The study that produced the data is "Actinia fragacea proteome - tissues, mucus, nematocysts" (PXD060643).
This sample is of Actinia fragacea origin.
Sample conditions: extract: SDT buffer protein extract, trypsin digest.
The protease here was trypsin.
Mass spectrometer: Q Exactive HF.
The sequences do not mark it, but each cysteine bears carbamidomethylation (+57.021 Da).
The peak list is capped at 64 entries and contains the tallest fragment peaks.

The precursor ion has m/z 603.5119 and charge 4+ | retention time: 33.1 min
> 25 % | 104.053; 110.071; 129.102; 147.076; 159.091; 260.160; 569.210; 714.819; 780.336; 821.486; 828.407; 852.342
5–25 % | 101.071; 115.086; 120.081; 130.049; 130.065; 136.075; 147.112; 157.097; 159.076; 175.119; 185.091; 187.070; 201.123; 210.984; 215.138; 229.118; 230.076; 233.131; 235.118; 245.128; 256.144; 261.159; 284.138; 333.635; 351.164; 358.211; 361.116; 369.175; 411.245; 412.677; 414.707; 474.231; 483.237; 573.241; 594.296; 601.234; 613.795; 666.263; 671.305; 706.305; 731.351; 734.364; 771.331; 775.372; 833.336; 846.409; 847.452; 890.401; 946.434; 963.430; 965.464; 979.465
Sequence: MGHGGEPWMSDFNHPHYQAGR, 99%
Mods: none; Chemical formula: C105H143N33O30S2; Calculated monoisotopic mass: 2410.0120 Da; Mass error: +2.7 ppm; Matched intensity: 54%; Backbone bonds with an ion: 11 of 20; From protein: Cytosolic non-specific dipeptidase-like isoform X1 (LOC116307316, A0A6P8J1E9); Peptide ends: one end was not made by the enzyme; Order not fixed by the main ion series: M1-E6, F12-N13, Y17-G20
Fragment assignments: {"y1 +R": 175.12, "y5": 594.30, "y6 +H": 731.35, "y7 +P": 828.41, "y7^2": 414.71, "y8 +H": 965.46, "y8^2": 483.24, "y10^2 +FN": 613.80, "y11^2 +D": 671.31, "y12^2 +S": 714.82, "y13^2 +M": 780.34, "b6": 569.21, "b7 +P": 666.26, "b7^2": 333.64, "b8 +W": 852.34, "y12-NH3^2": 706.31, "y13-H2O^2": 771.33, "int. GE-CO": 159.08, "int. GE": 187.07, "int. HP": 235.12, "int. PW-CO": 256.14, "int. PW": 284.14, "imm. Q": 101.07, "imm. M": 104.05, "imm. H": 110.07, "imm. F": 120.08, "imm. Y": 136.08, "imm. W": 159.09}